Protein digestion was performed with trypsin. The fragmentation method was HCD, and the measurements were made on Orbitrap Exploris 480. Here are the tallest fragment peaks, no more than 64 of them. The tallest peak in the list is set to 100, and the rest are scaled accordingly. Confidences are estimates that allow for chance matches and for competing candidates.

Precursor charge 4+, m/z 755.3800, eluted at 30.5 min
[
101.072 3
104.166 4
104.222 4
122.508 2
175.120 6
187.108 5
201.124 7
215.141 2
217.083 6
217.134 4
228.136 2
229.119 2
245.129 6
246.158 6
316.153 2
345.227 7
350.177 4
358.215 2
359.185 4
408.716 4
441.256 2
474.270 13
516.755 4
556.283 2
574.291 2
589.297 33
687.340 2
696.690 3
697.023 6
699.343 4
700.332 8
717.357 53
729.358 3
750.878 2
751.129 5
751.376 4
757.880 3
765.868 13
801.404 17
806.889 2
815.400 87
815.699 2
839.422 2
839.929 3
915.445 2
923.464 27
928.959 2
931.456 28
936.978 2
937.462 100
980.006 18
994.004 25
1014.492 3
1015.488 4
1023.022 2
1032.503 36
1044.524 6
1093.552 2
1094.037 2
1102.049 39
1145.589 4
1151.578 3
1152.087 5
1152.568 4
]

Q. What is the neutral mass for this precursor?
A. Evaluating 4 × (m/z − 1.00728) gives 3017.491 Da.

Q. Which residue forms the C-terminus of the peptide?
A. The residue is arginine (R).

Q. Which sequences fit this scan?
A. {"DIASANRETERETGVPFITDVQDEVAR": "99%"}

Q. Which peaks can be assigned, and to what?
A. 101.072 imm Q, 175.120 y1, 201.124 a2, 215.141 internal IT, 217.083 internal TD, 217.134 internal PF-CO, 228.136 internal VQ, 229.119 b2, 245.129 internal PF, 246.158 y2, 316.153 internal TDV, 345.227 y3, 350.177 y6-H2O 2+, 358.215 internal PFI, 359.185 y6 2+, 408.716 y7 2+, 474.270 y4, 516.755 y9 2+, 574.291 internal PFITD, 589.297 y5, 696.690 b19 3+, 697.023 b19 3+ 13C, 699.343 y6-H2O, 700.332 y6-NH3, 717.357 y6, 750.878 parent-H2O 4+, 751.129 parent-NH3 4+, 751.376 parent-NH3 4+ 13C, 765.868 b14 2+, 806.889 b15-NH3 2+, 815.400 b15 2+, 928.959 b17-NH3 2+, 931.456 y8, 937.462 b17 2+, 994.004 b18 2+, 1014.492 y9-H2O, 1032.503 y9, 1044.524 b19 2+, 1102.049 b20 2+, 1145.589 y10, 1151.578 b21 2+, 1152.087 b21 2+ 13C

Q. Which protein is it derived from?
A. FMN-binding glutamate synthase family protein (C3Y92_08075, A0A4P6HPT4, Solidesulfovibrio carbinolicus), residues 513 to 539.

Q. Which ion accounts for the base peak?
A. That peak, m/z 937.462, is b17 2+: the first 17 residues (DIASANRETERETGVPF), charge 2+.

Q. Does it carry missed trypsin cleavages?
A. 2 found, after R7 and R11.

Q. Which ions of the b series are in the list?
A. b2, b14, b15, b17, b18, b19, b20 and b21.